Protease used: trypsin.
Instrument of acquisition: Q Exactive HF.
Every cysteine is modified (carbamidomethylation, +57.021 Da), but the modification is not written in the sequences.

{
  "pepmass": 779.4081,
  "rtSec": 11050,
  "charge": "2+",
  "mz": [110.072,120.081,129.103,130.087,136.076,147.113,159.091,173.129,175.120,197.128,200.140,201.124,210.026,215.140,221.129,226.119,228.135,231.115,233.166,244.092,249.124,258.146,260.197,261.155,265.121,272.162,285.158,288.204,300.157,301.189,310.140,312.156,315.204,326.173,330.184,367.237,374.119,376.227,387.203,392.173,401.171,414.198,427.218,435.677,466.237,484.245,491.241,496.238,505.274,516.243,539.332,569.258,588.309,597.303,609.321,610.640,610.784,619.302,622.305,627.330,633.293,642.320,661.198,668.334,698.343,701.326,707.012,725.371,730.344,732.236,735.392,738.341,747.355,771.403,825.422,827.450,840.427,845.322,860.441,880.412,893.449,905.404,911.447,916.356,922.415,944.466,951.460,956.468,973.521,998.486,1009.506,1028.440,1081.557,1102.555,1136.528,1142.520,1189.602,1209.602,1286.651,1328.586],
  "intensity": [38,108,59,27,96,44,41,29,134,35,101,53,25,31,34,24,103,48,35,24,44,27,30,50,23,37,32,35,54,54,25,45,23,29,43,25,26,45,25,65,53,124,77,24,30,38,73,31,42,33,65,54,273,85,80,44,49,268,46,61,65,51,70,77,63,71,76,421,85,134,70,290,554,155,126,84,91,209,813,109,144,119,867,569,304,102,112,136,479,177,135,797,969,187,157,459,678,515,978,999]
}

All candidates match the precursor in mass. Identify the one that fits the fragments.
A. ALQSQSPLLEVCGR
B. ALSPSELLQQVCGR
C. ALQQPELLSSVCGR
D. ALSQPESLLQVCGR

Candidate B.

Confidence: very high
Peaks accounted for: 175.120 y1, 272.162 b3, 392.173 y3, 401.171 int. SPSE, 427.218 int. PSEL, 491.241 y4, 619.302 y5, 730.344 y6-NH3, 747.355 y6, 860.441 y7, 973.521 y8, 1102.555 y9, 1189.602 y10, 1286.651 y11